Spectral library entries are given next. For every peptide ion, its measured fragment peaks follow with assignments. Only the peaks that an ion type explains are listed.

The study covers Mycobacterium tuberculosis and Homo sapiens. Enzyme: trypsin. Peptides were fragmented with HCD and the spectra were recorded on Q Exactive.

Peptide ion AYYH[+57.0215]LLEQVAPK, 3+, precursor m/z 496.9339
101.071: 98 <immonium Q>
102.055: 57 <immonium E>
110.071: 109 <immonium H>
129.102: 371 <y1-H2O>
130.086: 124 <y1-NH3>
136.075: 999 <immonium Y>
147.112: 273 <y1>
207.112: 379 <a2>
226.154: 118 <y2-H2O>
235.106: 48 <b2>
244.165: 579 <y2>
315.202: 172 <y3>
414.269: 52 <y4>
471.234: 122 <int. YH[+57.0215]L>
521.211: 82 <int. YYH[+57.0215]>
546.313: 98 <y9²⁺>
592.251: 57 <b4>
627.844: 66 <y10²⁺>
634.295: 55 <int. YYH[+57.0215]L>
671.371: 55 <y6>
705.330: 62 <b5>
897.538: 66 <y8>
P(correct): 0.90